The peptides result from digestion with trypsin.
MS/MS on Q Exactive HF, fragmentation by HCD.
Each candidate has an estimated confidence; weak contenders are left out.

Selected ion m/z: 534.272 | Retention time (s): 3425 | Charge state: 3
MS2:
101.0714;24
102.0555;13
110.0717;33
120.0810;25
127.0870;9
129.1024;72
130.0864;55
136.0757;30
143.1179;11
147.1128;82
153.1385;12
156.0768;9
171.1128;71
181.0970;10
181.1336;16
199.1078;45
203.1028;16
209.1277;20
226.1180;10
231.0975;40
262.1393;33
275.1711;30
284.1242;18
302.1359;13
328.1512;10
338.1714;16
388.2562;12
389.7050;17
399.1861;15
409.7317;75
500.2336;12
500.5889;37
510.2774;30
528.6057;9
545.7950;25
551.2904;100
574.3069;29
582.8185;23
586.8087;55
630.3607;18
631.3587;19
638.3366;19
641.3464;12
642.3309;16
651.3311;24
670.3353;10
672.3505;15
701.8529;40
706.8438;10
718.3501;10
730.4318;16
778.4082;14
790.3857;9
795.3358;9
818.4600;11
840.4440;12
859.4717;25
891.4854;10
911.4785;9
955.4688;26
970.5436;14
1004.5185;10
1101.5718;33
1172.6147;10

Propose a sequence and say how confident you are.
TPTEAPADCRALIDK
Posterior probability: 0.99
Close rivals: none

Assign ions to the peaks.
{"102.0555": "immonium E", "129.1024": "y1-18", "130.0864": "y1-17", "147.1128": "y1", "171.1128": "a2", "181.0970": "b2-18", "199.1078": "b2", "203.1028": "int TE-28", "231.0975": "int TE", "262.1393": "y2", "284.1242": "int PAD", "302.1359": "int TEA", "328.1512": "int PTE", "399.1861": "int PTEA", "409.7317": "y7^2", "500.2336": "b5", "500.5889": "y14^3", "551.2904": "y10^2", "586.8087": "y11^2", "642.3309": "y12-18^2", "651.3311": "y12^2", "670.3353": "b13^2", "701.8529": "y13^2", "818.4600": "y7", "1004.5185": "y9", "1101.5718": "y10", "1172.6147": "y11"}